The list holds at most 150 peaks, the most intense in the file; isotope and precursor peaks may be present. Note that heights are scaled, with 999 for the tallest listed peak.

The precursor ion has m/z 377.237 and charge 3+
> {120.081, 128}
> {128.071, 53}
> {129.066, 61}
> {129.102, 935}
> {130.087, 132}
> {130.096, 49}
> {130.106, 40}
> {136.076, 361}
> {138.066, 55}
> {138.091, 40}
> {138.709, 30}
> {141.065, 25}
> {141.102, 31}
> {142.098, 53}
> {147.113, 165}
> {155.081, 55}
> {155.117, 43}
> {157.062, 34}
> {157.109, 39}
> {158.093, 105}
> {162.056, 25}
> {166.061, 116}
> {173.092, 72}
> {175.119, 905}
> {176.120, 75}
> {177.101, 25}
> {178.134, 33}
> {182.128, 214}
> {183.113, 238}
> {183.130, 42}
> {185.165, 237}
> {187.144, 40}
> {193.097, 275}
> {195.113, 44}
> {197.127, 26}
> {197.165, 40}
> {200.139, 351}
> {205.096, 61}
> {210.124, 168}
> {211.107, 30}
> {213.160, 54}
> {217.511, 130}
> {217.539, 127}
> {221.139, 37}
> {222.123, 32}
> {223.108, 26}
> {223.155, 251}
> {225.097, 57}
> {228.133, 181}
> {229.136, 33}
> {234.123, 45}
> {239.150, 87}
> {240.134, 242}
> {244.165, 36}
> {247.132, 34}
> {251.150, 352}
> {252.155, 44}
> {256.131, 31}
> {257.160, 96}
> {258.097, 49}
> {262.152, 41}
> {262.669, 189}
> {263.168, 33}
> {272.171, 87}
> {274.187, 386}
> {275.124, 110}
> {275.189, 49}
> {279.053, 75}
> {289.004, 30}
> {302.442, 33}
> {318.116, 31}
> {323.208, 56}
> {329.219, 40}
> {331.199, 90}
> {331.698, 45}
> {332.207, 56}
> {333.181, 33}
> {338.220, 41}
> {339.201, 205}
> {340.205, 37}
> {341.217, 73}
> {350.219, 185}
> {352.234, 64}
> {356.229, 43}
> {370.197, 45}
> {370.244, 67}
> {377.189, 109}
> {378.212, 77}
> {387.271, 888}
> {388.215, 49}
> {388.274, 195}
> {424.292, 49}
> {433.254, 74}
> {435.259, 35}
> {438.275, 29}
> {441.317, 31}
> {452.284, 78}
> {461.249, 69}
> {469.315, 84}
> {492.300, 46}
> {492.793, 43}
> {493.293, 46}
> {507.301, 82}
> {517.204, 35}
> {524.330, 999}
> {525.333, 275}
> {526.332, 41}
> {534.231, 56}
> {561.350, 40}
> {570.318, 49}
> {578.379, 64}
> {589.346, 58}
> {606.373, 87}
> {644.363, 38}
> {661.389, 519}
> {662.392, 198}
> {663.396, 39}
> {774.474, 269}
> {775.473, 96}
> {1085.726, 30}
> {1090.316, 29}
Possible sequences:
* KQVIHHLVR, probability 0.99
Calculated monoisotopic mass: 1128.6880 Da | Explained intensity: 62% | Bonds covered: 7 of 8 | From protein: Protein timeless homolog (Timeless, Q9R1X4)
Peak assignments: 120.081: b2-18(2+) | 157.109: y1-18 | 158.093: y1-17 | 175.119: y1 | 176.120: y1 isotope | 185.165: int(VI-28) | 200.139: int(QV-28) | 213.160: int(VI) | 223.155: int(IH-28) | 228.133: int(QV) | 229.136: int(QV) isotope | 239.150: b2-18 | 240.134: b2-17 | 247.132: int(HH-28) | 251.150: int(IH) | 252.155: int(IH) isotope | 257.160: b2 | 262.669: y4(2+) | 263.168: y4(2+) isotope | 274.187: y2 | 275.124: int(HH) | 275.189: y2 isotope | 331.199: y5(2+) | 331.698: y5(2+) isotope | 338.220: b3-18 | 339.201: b3-17 | 340.205: b3-17 isotope | 341.217: int(QVI) | 350.219: int(VIH) | 356.229: b3 | 370.244: y3-17 | 387.271: y3 | 388.274: y3 isotope | 441.317: a4 | 452.284: b4-17 | 469.315: b4 | 492.793: y8-17(2+) | 493.293: y8-17(2+) isotope | 507.301: y4-17 | 524.330: y4 | 525.333: y4 isotope | 526.332: y4 2nd isotope | 578.379: a5 | 589.346: b5-17 | 606.373: b5 | 644.363: y5-17 | 661.389: y5 | 662.392: y5 isotope | 663.396: y5 2nd isotope | 774.474: y6 | 775.473: y6 isotope

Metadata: The sample is from Mus musculus. Experimental condition: strain: E14 embryonic stem cells; material: cells; treatment: bait: 3HA-Ssrp1; extract: anti-HA immunoprecipitation. Proteins were proteolysed with trypsin. Peptides were fragmented with HCD and the spectra were recorded on Q Exactive.